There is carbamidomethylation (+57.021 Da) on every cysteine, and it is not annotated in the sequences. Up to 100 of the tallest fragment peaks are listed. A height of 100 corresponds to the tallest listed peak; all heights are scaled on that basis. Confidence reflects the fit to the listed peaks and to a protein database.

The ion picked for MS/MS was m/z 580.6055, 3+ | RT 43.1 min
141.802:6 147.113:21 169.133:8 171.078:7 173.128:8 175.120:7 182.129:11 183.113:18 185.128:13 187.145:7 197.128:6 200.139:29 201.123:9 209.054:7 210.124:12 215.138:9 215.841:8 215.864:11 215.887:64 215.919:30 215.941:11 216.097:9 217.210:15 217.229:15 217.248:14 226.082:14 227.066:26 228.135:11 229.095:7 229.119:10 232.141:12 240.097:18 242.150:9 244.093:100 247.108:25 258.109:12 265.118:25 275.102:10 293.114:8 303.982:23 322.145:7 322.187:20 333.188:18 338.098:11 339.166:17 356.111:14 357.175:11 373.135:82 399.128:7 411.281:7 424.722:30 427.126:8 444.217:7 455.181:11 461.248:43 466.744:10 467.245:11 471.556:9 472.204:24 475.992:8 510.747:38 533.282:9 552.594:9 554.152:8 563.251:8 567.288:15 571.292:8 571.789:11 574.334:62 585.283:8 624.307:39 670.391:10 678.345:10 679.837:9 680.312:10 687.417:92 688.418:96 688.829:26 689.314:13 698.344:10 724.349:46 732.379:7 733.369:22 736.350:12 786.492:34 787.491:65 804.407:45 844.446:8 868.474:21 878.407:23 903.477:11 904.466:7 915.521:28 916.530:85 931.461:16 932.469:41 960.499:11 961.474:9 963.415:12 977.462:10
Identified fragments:
mz,ion
175.12,y1
265.12,a2
275.10,b2-H2O
293.11,b2
322.19,y2
424.72,y7++
510.75,y9++
567.29,y10++
624.31,y11++
680.31,y12-NH3++
688.83,y12++
724.35,y13++
Matches:
1) EYAENIGDGRSPEFR: 90%
Molecular formula: C74H110N22O27
Calculated monoisotopic mass: 1738.7911 Da
Error: +2.1 ppm
Share of listed intensity explained: 14%
Bonds covered: 8 of 14
Protein match: Beta-catenin-like protein 1 (CTNNBL1, O62703)
Species: Bos taurus
Measured neutral mass: 1738.795 Da
Likely interfering peptide: DQEVLLQTGR/2 at m/z 579.81, with y2 232.14, b2 244.09, y3 333.19, b3 373.14, y4 461.25, b4 472.20, y5 574.33, b5 585.28, y6 687.42, y8 915.52

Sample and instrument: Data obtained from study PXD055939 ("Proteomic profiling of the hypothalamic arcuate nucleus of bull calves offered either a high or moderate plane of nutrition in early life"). Sample source (organism): Bos taurus. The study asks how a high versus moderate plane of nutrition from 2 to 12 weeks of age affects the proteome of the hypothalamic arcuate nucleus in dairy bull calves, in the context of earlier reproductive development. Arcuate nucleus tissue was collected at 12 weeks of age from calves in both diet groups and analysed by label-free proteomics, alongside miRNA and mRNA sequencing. Recorded for this sample: material: hypothalamic arcuate nucleus. Protease: trypsin. Instrument = Q Exactive HF; fragmentation = HCD.